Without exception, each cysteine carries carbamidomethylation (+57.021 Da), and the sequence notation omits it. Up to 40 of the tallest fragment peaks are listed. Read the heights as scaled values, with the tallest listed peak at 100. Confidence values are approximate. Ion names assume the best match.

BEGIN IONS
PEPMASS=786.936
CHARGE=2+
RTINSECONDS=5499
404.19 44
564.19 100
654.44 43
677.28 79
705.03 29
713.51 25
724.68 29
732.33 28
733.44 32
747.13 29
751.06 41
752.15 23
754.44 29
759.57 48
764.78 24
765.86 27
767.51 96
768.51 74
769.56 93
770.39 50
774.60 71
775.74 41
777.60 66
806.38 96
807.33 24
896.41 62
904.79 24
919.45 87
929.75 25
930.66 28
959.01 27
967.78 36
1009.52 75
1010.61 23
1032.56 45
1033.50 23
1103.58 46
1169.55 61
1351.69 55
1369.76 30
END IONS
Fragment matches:
404.19,y4
564.19,y5
654.44,b7
677.28,y6
767.51,b8
777.60,precursor-H2O++
806.38,y7
807.33,y7 M+1
896.41,b9
919.45,y8
1009.52,b10
1010.61,b10 M+1
1032.56,y9
1033.50,y9 M+1
1103.58,y10
1169.55,b11
1351.69,b13-H2O
1369.76,b13
Rank 1: AGVLEAILELCSLGK
Conf.: 99%
Could also be: none close
Theoretical neutral mass: 1571.8593 Da; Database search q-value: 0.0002; Measured neutral mass: 1571.857 Da; Order not shown by the fragments: A1-E5, S12-L13, G14-K15

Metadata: Digest: trypsin. Frag. method: CID. Fragment masses are of low resolution, good to about 0.5 m/z.